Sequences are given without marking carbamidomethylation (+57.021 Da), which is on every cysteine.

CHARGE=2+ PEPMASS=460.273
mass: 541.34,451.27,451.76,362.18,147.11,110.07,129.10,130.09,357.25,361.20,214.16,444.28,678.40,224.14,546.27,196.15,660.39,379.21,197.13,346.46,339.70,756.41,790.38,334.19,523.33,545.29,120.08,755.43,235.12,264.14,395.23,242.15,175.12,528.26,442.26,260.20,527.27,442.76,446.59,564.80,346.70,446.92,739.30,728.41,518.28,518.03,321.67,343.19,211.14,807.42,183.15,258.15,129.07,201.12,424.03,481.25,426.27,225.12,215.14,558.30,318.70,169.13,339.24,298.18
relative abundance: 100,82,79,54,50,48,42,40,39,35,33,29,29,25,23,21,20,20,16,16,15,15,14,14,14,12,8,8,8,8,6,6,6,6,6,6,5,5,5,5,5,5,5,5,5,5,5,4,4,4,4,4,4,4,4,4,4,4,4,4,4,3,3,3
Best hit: QIHPSPLK (prob. 99%)
Modifications: none | Molecular formula: C42H70N12O11 | Theoretical neutral mass: 918.5287 Da | Backbone bonds with an ion: 6 of 7 | Organism: Homo sapiens | Residues whose order the peaks leave open: Q1-I2
Peak identities: immonium H (110.07) | y1-18 (129.10) | y1-17 (130.09) | y1 (147.11) | int. PL-28 (183.15) | int. PL (211.14) | a2 (214.16) | b2-18 (224.14) | b2-17 (225.12) | int. HP (235.12) | b2 (242.15) | y2 (260.20) | int. SPL (298.18) | b6-18(2+) (321.67) | y3-18 (339.24) | y6(2+) (339.70) | y3 (357.25) | b3-18 (361.20) | b3-17 (362.18) | b3 (379.21) | int. PSPL (395.23) | y4-18 (426.27) | y4 (444.28) | parent-18(2+) (451.27) | parent-17(2+) (451.76) | y5-18 (523.33) | y5 (541.34) | b5-18 (545.29) | b5-17 (546.27) | y6-18 (660.39) | y6 (678.40) | b7-18 (755.43) | b7-17 (756.41)

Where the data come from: Origin (species): Homo sapiens. These are HCD spectra.